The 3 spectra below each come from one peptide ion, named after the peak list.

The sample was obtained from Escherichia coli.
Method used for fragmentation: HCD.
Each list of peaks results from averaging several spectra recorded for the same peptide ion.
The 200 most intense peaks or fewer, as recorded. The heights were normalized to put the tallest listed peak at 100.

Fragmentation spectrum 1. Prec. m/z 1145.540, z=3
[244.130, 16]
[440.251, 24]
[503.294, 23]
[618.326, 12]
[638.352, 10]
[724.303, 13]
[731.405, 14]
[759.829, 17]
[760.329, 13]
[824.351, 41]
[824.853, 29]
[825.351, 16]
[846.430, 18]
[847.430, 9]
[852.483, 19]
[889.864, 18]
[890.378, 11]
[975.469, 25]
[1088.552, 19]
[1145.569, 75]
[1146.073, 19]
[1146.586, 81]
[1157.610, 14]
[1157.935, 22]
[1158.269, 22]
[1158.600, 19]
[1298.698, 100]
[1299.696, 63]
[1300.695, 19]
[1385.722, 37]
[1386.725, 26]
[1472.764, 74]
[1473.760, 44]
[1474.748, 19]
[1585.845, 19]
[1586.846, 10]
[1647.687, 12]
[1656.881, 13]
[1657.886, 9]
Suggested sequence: MGSGVASGEDRAEEAAEMAISSPLLEDIDLSGAR - probable, 90%
What each peak is: 244.130 int. SGV; 503.294 y5+; 618.326 y6+; 724.303 b15++; 731.405 y7+; 759.829 b16++; 760.329 b16++ isotope; 824.351 b17++; 824.853 b17++ isotope; 825.351 b17++ 2nd isotope; 846.430 y8+; 847.430 y8+ isotope; 889.864 b18++; 890.378 b18++ isotope; 975.469 y9+; 1088.552 y10+; 1298.698 y12+; 1299.696 y12+ isotope; 1300.695 y12+ 2nd isotope; 1385.722 y13+; 1386.725 y13+ isotope; 1472.764 y14+; 1473.760 y14+ isotope; 1474.748 y14+ 2nd isotope; 1585.845 y15+; 1586.846 y15+ isotope; 1647.687 b17+; 1656.881 y16+; 1657.886 y16+ isotope

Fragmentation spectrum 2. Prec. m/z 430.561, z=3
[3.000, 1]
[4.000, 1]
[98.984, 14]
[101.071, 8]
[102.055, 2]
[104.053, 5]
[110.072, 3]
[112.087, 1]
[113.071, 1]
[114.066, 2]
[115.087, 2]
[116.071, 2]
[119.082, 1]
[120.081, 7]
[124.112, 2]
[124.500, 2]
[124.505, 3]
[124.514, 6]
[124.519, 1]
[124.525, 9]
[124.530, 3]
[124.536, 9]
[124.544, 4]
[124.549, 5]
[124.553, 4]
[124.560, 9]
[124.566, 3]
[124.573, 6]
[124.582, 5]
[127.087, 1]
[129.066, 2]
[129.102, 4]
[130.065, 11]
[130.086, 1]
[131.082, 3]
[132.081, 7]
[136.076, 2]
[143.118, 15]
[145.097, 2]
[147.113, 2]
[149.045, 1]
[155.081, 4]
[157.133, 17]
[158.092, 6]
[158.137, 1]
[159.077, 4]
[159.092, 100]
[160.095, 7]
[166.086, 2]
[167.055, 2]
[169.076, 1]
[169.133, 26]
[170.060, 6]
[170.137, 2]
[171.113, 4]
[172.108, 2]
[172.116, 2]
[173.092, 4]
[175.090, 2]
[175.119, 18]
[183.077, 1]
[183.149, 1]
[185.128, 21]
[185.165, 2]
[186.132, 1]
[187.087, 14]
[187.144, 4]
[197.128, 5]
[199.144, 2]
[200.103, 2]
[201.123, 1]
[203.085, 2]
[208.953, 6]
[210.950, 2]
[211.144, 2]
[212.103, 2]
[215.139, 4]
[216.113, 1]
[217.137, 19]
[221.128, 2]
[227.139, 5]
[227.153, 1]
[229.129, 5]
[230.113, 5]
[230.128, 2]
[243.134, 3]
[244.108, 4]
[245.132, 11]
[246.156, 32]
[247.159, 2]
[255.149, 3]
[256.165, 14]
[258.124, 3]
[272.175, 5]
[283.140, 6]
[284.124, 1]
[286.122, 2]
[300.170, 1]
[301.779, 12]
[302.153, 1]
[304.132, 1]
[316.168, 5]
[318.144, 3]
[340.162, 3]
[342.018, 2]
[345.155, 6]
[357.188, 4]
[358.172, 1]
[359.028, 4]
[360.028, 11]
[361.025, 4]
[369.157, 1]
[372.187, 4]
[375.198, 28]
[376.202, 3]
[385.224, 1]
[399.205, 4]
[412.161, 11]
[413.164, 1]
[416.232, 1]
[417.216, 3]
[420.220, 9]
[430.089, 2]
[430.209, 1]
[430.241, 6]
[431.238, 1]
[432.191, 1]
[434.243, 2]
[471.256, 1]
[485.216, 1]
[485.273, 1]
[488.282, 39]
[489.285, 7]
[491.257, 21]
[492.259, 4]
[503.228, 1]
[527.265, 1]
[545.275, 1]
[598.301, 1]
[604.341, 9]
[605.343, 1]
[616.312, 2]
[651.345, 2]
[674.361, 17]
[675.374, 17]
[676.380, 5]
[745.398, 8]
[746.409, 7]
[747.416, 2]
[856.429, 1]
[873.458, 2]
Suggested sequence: LMATQAWLEAR - secure, 99%
What each peak is: 101.071 immonium Q; 102.055 immonium E; 104.053 immonium M; 112.087 immonium R-NH3; 158.092 y1-NH3+; 159.092 immonium W; 160.095 immonium W isotope; 175.119 y1+; 217.137 a2+; 229.129 y2-NH3+; 230.128 y2-NH3+ isotope; 245.132 b2+; 246.156 y2+; 247.159 y2+ isotope; 286.122 int. MAT-H2O; 304.132 int. MAT; 316.168 b3+; 357.188 y3-H2O+; 358.172 y3-NH3+; 372.187 int. ATQA; 375.198 y3+; 376.202 y3+ isotope; 399.205 b4-H2O+; 417.216 b4+; 432.191 int. MATQ; 471.256 y4-NH3+; 488.282 y4+; 489.285 y4+ isotope; 527.265 b5-H2O+; 545.275 b5+; 598.301 b6-H2O+; 616.312 b6+; 674.361 y5+; 745.398 y6+; 746.409 y6+ isotope; 747.416 y6+ 2nd isotope; 856.429 y7-NH3+; 873.458 y7+

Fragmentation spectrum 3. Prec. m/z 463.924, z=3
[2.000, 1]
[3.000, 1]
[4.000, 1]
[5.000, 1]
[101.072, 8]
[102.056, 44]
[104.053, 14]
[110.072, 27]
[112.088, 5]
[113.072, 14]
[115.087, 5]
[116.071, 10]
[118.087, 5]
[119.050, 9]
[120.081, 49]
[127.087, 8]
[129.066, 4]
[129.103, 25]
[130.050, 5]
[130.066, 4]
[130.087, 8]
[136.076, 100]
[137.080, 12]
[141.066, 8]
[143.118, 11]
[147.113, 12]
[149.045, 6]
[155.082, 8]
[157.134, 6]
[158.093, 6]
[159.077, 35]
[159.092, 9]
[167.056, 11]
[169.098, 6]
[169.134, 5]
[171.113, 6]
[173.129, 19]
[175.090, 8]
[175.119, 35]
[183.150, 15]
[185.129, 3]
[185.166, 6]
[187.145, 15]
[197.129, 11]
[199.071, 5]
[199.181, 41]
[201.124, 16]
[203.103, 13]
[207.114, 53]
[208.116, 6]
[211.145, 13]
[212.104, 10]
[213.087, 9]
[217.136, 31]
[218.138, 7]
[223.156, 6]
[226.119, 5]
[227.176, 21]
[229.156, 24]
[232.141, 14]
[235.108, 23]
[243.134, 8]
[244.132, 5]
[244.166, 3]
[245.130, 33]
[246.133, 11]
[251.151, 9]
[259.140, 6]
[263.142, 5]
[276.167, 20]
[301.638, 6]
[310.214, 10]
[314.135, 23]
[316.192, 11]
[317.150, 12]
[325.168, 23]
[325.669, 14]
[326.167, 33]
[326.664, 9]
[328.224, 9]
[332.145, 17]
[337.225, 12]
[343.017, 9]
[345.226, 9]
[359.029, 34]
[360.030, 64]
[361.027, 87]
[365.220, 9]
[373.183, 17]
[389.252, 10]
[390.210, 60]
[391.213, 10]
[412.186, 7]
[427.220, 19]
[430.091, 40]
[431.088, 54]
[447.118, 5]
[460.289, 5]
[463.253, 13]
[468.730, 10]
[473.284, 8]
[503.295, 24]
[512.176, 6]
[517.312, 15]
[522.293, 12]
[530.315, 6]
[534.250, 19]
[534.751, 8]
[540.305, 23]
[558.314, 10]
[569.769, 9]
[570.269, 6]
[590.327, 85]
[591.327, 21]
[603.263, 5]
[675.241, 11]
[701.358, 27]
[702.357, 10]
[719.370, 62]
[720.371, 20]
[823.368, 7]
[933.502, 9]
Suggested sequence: LLTETIESLNTR - secure, 99%
What each peak is: 102.056 immonium E; 112.088 immonium R-NH3; 158.093 y1-NH3+; 175.119 y1+; 199.181 a2+; 227.176 b2+; 259.140 y2-NH3+; 276.167 y2+; 310.214 b3-H2O+; 314.135 int. TET-H2O; 328.224 b3+; 332.145 int. TET; 373.183 y3-NH3+; 390.210 y3+; 391.213 y3+ isotope; 503.295 y4+; 530.315 a5+; 540.305 b5-H2O+; 558.314 b5+; 590.327 y5+; 591.327 y5+ isotope; 701.358 y6-H2O+; 702.357 y6-H2O+ isotope; 719.370 y6+; 720.371 y6+ isotope; 933.502 y8+